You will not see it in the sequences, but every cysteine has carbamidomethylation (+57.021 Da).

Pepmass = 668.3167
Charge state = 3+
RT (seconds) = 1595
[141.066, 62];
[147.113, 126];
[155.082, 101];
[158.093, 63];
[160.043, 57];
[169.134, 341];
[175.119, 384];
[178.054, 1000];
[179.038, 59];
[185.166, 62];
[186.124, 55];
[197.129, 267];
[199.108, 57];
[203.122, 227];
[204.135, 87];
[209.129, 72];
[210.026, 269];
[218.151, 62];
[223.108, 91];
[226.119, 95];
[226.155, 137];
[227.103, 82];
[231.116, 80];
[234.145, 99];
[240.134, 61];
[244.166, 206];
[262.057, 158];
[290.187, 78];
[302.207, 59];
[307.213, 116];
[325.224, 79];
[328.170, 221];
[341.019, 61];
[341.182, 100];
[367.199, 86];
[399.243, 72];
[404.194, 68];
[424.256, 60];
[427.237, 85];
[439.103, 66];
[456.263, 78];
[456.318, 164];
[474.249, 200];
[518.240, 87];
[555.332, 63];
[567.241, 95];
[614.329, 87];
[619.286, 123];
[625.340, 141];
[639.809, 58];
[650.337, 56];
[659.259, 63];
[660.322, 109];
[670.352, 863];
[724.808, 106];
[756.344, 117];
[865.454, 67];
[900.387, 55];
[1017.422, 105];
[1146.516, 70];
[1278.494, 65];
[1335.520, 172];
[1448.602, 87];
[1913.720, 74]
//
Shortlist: {"KPVMVIGTCTCHTNCPK": "firm"}
Formula: C82H139N25O25S4 | Calculated monoisotopic mass: 2001.9257 Da | Precursor error: +1.3 ppm | Bonds covered: 13 of 16 | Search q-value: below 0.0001 | Source protein: CCN family member 3 (CCN3, P48745) | Position in protein: 323-339 | Residues whose order the peaks leave open: K1-P2, T8-C9, T10-C11
Assigned peaks:
| m/z | ion |
|---|---|
| 147.113 | y1 |
| 244.166 | y2 |
| 404.194 | y3 |
| 518.240 | y4 |
| 619.286 | y5 |
| 756.344 | y6 |
| 1017.422 | y8 |
| 1278.494 | y10 |
| 1335.520 | y11 |
| 1448.602 | y12 |
| 724.808 | y12^2+ |
| 226.155 | b2 |
| 325.224 | b3 |
| 456.263 | b4 |
| 555.332 | b5 |
| 659.259 | y11-H2O^2+ |
| 209.129 | b2-NH3 |
| 307.213 | b3-H2O |
| 328.170 | internal PVM |
| 427.237 | internal PVMV |

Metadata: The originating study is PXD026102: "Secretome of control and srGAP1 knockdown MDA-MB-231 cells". This sample is of Homo sapiens origin. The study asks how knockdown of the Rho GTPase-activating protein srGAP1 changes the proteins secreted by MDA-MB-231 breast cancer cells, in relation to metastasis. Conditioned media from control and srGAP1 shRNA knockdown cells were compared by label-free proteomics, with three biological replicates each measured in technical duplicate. Recorded for this sample: strain: MDA-MB-231; material: conditioned medium (secretome); health: breast cancer; time: 48 h conditioning. Digestion protease: trypsin. Acquisition instrument: Q Exactive HF.